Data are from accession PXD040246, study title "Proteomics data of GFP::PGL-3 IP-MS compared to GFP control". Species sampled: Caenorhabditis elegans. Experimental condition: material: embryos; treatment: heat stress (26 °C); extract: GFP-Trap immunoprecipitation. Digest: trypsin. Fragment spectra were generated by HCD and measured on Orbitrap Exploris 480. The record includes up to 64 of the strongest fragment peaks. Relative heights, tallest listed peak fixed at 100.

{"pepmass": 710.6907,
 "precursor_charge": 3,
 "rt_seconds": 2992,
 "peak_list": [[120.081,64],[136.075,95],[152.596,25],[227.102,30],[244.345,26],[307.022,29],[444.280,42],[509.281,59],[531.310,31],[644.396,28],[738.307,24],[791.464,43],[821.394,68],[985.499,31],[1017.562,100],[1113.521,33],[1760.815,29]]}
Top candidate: KIQSGC(cam)FYEPEFLSPLSK, probable
Molecular formula: C98H148N22O29S | Bonds covered: 7 of 17 | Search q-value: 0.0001 | From protein: Maternal embryonic leucine zipper kinase (pig-1, U4PR86) | Species: Caenorhabditis elegans | Observed mass: 2129.050 Da
Ion assignments: y9 at 1017.562 | imm(Y) at 136.075 | b7 at 821.394 | imm(F) at 120.081 | y9++ at 509.281 | y7 at 791.464 | y4 at 444.280 | y5 at 531.310 | int(EP) at 227.102 | y15 at 1760.815 | y6 at 644.396